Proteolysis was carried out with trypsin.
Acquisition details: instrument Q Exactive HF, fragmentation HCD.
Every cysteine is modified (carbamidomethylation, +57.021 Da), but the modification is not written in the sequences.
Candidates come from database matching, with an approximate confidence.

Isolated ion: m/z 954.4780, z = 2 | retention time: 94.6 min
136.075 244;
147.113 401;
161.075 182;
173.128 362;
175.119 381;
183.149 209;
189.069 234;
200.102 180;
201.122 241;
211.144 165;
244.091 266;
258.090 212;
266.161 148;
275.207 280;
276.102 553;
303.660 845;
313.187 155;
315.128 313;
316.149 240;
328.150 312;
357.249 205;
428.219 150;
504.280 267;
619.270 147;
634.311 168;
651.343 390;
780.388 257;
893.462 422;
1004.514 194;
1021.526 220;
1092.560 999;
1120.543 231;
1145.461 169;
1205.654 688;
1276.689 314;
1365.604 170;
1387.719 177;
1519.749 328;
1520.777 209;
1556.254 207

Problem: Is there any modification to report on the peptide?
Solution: The answer is no.

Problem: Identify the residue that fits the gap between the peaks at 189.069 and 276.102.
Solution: Gap 87.033: serine (S), residue mass 87.032.

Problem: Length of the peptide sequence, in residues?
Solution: A total of 17 residues.

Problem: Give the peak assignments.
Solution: 147.113 y1 | 275.207 y2 | 504.280 y4 | 651.343 y5 | 780.388 y6 | 893.462 y7 | 1021.526 y8 | 1092.560 y9 | 1205.654 y10 | 1276.689 y11 | 1519.749 y13 | 189.069 b2 | 276.102 b3 | 634.311 y5-NH3 | 1004.514 y8-NH3 | 1387.719 y12-NH3 | 258.090 b3-H2O | 161.075 a2 | 173.128 int SI-CO | 200.102 int QA | 201.122 int SI | 244.091 int DQ | 313.187 int QAL | 315.128 int DQA | 316.149 int SID

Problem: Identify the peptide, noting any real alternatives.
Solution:
  GMSIDQALAQLEFNDKK, probability 99%

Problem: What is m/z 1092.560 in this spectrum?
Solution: m/z 1092.560 represents y9, namely the last 9 residues (AQLEFNDKK), charge 1+.

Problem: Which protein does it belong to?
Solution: Large ribosomal subunit protein uL22m (MRPL22, Q9NWU5, Homo sapiens), residues 90 to 106.

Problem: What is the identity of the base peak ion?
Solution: The peak at m/z 1092.560 belongs to y9, i.e. the last 9 residues (AQLEFNDKK), charge 1+.

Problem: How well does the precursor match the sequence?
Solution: Referenced to the computed m/z of 954.4802, the error is -2.3 ppm.